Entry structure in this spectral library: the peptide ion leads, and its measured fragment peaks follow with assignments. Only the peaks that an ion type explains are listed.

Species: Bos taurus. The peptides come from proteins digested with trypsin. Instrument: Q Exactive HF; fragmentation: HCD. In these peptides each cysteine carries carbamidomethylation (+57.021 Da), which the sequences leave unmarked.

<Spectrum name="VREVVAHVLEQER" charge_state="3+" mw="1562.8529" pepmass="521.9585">
<data>
<ion x="773.414" intensity="100" label="y6"/>
<ion x="175.119" intensity="63" label="y1"/>
<ion x="654.394" intensity="48" label="b6"/>
<ion x="674.343" intensity="48" label="y5"/>
<ion x="216.617" intensity="28" label="y3²⁺"/>
<ion x="396.228" intensity="20" label="b7²⁺"/>
<ion x="561.263" intensity="12" label="y4"/>
<ion x="791.453" intensity="11" label="b7"/>
<ion x="432.220" intensity="9" label="y3"/>
<ion x="158.093" intensity="8" label="y1-NH3"/>
<ion x="385.217" intensity="8" label="b3"/>
<ion x="626.395" intensity="7" label="a6"/>
<ion x="583.355" intensity="7" label="b5"/>
<ion x="445.764" intensity="7" label="b8²⁺"/>
</data>
</Spectrum>
Confidence: confident

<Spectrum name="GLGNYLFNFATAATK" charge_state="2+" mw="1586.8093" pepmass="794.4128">
<data>
<ion x="970.496" intensity="100" label="y9"/>
<ion x="143.118" intensity="56" label="a2"/>
<ion x="1083.579" intensity="46" label="y10"/>
<ion x="823.429" intensity="44" label="y8"/>
<ion x="171.113" intensity="34" label="b2"/>
<ion x="488.218" intensity="31" label="b5-NH3"/>
<ion x="390.237" intensity="27" label="y4"/>
<ion x="1246.637" intensity="25" label="y11"/>
<ion x="491.288" intensity="24" label="y5"/>
<ion x="147.113" intensity="23" label="y1"/>
<ion x="228.134" intensity="22" label="b3"/>
<ion x="172.072" intensity="22" label="GN internal"/>
<ion x="248.161" intensity="21" label="y2"/>
<ion x="562.323" intensity="21" label="y6"/>
<ion x="601.295" intensity="19" label="b6-NH3"/>
<ion x="505.243" intensity="18" label="b5"/>
<ion x="342.179" intensity="17" label="b4"/>
<ion x="319.200" intensity="17" label="y3"/>
<ion x="335.135" intensity="17" label="GNY internal"/>
<ion x="477.247" intensity="15" label="y9-NH3²⁺"/>
<ion x="261.160" intensity="14" label="LF internal"/>
<ion x="709.379" intensity="12" label="y7"/>
</data>
</Spectrum>
Confidence: confident